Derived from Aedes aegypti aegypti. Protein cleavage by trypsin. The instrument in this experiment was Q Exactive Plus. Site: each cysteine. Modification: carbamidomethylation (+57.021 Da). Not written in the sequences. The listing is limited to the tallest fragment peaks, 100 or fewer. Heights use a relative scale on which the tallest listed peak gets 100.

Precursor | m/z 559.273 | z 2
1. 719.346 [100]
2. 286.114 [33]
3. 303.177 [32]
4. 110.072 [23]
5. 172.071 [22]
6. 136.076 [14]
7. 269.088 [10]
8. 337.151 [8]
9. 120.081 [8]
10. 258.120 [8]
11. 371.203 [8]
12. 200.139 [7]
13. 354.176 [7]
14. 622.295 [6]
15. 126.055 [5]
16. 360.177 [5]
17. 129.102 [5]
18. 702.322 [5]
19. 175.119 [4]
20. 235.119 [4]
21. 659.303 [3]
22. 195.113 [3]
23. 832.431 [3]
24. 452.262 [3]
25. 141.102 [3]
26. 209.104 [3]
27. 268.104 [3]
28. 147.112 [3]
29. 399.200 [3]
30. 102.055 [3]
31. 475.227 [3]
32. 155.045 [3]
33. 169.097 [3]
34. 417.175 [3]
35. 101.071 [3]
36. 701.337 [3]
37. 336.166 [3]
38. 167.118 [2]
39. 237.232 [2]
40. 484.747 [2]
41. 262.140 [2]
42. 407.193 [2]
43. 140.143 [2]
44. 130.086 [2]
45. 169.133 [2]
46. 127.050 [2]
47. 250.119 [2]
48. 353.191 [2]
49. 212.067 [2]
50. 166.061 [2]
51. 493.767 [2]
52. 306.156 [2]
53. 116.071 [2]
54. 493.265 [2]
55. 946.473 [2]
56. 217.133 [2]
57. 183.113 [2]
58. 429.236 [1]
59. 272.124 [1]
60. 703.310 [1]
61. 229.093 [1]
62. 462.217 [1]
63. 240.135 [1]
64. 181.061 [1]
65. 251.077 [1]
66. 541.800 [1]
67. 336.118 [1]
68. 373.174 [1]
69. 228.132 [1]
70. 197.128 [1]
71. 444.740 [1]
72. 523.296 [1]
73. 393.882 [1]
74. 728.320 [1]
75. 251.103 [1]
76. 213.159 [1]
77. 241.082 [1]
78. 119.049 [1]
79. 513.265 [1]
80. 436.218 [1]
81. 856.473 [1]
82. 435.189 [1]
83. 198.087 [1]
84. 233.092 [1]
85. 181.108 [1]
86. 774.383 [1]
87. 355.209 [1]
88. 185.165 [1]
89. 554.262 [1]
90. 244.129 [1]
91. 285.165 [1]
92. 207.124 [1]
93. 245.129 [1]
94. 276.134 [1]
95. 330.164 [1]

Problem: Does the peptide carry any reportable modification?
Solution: No modifications to list.

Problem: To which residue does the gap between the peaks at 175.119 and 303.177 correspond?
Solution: The gap amounts to 128.058; the matching residue is glutamine (Q) at residue mass 128.059.

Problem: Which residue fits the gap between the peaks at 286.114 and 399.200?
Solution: Between the peaks lies a gap of 113.086, matching leucine or isoleucine (L/I), for which the residue mass is 113.084.

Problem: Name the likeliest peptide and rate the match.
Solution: GNNIPFGDQR
Confidence in the match: very high, 99%

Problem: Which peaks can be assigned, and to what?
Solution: y1 = 175.119, y2 = 303.177, y4 = 475.227, y5 = 622.295, y6 = 719.346, y6++ = 360.177, y7 = 832.431, y8 = 946.473, b2 = 172.071, b3 = 286.114, b4 = 399.200, y2-H2O = 285.165, y6-H2O = 701.337, y6-NH3 = 702.322, b2-NH3 = 155.045, b3-H2O = 268.104, b3-NH3 = 269.088, a3 = 258.120, a4 = 371.203, internal PF-CO = 217.133, internal NN = 229.093, internal PF = 245.129, internal PFGD = 417.175, Imm-Q = 101.071, Imm-F = 120.081

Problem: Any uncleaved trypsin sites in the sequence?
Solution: No missed sites.

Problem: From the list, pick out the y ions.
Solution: y1, y2, y4, y5, y6, y7 and y8.

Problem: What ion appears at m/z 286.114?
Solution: m/z 286.114: b3, the first 3 residues (GNN), charge 1+.